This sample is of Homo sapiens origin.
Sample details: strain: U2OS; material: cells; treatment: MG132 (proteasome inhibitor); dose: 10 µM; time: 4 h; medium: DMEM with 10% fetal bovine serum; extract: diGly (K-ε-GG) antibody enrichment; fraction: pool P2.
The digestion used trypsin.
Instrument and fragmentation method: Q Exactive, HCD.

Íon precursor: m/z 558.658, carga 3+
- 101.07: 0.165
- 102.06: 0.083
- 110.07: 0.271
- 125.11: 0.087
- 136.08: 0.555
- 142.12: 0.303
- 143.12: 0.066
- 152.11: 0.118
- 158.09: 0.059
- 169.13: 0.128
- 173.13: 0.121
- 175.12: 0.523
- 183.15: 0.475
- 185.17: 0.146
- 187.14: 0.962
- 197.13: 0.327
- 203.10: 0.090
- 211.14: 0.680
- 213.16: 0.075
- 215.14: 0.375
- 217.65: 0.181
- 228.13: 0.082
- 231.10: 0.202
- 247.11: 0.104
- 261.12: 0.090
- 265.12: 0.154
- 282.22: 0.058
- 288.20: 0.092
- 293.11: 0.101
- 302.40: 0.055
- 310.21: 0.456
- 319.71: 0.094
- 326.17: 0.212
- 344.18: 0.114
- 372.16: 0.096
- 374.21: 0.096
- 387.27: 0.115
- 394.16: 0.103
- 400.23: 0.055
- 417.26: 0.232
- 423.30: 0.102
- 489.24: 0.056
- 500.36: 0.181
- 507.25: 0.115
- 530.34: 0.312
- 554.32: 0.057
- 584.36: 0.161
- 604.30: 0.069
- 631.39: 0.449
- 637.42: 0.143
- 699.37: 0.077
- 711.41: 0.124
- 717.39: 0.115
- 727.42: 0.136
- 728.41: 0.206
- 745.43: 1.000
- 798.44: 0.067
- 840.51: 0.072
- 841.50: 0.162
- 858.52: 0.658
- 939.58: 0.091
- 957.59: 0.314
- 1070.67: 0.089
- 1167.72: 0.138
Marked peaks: 102.06 -> Imm-E, 136.08 -> Imm-Y, 158.09 -> y1-NH3+, 175.12 -> y1+, 183.15 -> internal PL-CO, 185.17 -> internal LV-CO, 187.14 -> a2+, 197.13 -> b2-H2O+, 203.10 -> internal TE-CO, 211.14 -> internal PL, 213.16 -> internal LV, 215.14 -> b2+, 228.13 -> internal IN, 231.10 -> internal TE, 261.12 -> internal YP, 265.12 -> internal EY-CO, 293.11 -> internal EY, 310.21 -> internal PLV, 326.17 -> b3-H2O+, 344.18 -> b3+, 374.21 -> internal YPL, 394.16 -> internal TEY, 400.23 -> y2-NH3+, 417.26 -> y2+, 423.30 -> internal PLVI, 489.24 -> b4-H2O+, 507.25 -> b4+, 530.34 -> y3+, 584.36 -> y9++, 604.30 -> b5+, 631.39 -> y4+, 699.37 -> b6-H2O+, 717.39 -> b6+, 727.42 -> y5-H2O+, 728.41 -> y5-NH3+, 745.43 -> y5+, 798.44 -> b7-H2O+, 840.51 -> y6-H2O+, 841.50 -> y6-NH3+, 858.52 -> y6+, 939.58 -> y7-H2O+, 957.59 -> y7+, 1070.67 -> y8+, 1167.72 -> y9+
Putative peptide: LTEYPLVINTLK(gg)R - 0.99
Mods: a diglycine remnant of ubiquitin on K12; Elemental formula: C76H128N20O22; Intensity explained: 81%; Backbone bonds with an ion: 11 of 12; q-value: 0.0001; Protein: Protein C-mannosyl-transferase DPY19L1 (DPY19L1, Q2PZI1)